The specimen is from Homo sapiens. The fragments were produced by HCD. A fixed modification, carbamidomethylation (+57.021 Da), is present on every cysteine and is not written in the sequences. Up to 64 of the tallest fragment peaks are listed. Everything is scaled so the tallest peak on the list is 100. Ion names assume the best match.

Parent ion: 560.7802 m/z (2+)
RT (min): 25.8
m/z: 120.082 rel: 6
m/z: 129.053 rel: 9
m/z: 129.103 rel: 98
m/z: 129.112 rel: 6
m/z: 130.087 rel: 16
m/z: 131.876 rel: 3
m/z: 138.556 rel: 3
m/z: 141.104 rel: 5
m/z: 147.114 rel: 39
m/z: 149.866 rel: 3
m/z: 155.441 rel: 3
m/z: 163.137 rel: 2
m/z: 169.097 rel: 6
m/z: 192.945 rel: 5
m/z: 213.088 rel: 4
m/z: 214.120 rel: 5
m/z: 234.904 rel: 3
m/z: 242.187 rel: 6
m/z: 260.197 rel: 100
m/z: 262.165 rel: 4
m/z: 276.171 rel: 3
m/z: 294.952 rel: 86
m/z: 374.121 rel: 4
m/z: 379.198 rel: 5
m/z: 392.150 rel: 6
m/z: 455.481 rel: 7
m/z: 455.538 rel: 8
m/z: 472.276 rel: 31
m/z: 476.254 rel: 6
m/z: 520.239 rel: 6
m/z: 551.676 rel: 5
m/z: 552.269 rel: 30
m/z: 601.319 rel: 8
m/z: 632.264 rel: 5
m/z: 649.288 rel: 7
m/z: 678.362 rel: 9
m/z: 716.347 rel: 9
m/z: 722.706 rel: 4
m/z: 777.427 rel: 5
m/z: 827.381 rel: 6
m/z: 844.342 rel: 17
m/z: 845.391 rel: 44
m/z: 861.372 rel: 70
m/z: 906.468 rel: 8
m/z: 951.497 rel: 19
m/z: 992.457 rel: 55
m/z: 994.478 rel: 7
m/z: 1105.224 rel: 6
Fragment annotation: y2 (260.197), y1-H2O (129.103), b7 (861.372), y8 (992.457), y7 (845.391), y1 (147.114), y4 (472.276), p-NH3++ (552.269), b7-NH3 (844.342), y1-NH3 (130.087), y6 (716.347), y5 (601.319), b5 (649.288), y7-H2O (827.381), imm. F (120.082), b4 (520.239), y2-H2O (242.187), b5-NH3 (632.264), PD internal (213.088), EDE internal (374.121), b2 (276.171)
Ranked matches:
1. KFEDEPDLK, 99%
Monoisotopic mass: 1119.5448 Da
Share of listed intensity explained: 70%
Backbone bonds with an ion: 7 of 8
Protein match: Sorting nexin-7 (SNX7, Q9UNH6)
Taxon: Homo sapiens
Precursor neutral mass: 1119.546 Da